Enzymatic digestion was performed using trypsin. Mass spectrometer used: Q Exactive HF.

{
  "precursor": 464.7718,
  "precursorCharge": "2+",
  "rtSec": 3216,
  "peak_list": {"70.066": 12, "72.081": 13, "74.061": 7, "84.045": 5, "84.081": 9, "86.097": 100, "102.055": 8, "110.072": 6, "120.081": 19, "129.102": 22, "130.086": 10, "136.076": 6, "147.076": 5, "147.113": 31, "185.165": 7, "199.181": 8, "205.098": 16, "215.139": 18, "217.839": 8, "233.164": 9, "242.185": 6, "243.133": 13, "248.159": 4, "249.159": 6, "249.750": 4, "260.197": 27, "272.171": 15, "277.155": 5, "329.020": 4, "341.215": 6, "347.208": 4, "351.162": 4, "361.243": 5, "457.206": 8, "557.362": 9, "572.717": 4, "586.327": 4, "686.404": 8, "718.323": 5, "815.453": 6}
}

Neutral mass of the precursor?
Result 927.529 Da; calc: (m/z − 1.00728) × 2.

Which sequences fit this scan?
LEEPVITK
ID confidence: 0.99

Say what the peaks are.
86.097 = immonium L/I, 147.113 = y1, 129.102 = y1-H2O, 215.139 = a2, 243.133 = b2, 72.081 = immonium V, 70.066 = immonium P, 130.086 = y1-NH3, 84.081 = immonium K-NH3, 557.362 = y5, 686.404 = y6, 102.055 = immonium E, 74.061 = immonium T, 815.453 = y7, 361.243 = y3, 84.045 = immonium E-H2O, 248.159 = y2